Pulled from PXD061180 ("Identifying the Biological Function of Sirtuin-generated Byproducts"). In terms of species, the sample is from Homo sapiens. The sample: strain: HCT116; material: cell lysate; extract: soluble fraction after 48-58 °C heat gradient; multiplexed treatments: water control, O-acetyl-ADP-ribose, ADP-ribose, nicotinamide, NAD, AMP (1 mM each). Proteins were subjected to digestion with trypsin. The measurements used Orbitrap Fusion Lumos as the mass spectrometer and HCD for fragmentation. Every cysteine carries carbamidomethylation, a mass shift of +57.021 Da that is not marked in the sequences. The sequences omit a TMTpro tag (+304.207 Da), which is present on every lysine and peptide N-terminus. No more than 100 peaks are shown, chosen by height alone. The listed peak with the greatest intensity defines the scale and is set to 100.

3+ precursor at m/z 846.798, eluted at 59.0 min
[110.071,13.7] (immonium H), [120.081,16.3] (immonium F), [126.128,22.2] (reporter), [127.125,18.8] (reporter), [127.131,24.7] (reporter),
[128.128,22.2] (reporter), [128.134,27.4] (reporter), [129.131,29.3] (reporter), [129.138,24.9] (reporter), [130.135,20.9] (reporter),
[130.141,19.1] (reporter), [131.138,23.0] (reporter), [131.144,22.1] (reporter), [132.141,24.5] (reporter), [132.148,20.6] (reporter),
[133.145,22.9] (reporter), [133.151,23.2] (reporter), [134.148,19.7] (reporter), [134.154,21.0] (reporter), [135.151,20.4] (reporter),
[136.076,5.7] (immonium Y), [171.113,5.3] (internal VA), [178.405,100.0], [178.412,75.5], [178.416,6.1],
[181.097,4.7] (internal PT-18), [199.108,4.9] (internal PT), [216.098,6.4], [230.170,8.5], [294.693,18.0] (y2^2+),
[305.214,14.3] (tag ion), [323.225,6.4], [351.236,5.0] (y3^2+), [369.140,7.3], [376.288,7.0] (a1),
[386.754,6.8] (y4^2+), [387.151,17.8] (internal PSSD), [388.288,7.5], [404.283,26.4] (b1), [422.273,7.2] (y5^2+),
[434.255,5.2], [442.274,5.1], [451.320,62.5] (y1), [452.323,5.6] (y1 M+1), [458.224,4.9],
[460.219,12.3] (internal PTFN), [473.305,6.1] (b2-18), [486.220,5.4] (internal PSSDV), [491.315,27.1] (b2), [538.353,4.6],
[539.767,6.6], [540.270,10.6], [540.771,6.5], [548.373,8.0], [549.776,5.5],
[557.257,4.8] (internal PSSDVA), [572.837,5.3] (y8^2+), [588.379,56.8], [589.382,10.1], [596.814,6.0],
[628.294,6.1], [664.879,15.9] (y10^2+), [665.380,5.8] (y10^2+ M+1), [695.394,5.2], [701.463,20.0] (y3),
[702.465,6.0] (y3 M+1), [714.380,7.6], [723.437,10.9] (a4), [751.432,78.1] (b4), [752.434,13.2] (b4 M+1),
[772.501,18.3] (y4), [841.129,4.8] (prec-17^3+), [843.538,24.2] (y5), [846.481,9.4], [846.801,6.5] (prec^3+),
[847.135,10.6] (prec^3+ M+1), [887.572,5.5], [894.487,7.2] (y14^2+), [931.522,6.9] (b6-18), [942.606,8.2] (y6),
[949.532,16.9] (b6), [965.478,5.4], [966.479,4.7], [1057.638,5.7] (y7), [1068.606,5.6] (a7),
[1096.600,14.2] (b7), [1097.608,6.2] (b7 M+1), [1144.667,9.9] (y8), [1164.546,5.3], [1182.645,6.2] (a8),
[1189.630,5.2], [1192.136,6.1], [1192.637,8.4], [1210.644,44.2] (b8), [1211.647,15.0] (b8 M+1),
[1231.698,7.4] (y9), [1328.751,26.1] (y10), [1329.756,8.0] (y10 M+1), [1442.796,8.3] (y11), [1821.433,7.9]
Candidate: VSPYPTFNPSSDVAALHK
Match probability: 99%
Modifications: only the fixed ones | Theoretical neutral mass: 2537.3775 Da | Share of listed intensity explained: 72% | Bonds covered: 15 of 17 | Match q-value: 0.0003 | Source protein: Annexin A1 (ANXA1, P04083) | Position in protein: 36-53 | Taxon: Homo sapiens | Peptide ends: one end was not made by the enzyme | Order taken from the database: P3-Y4, P5-T6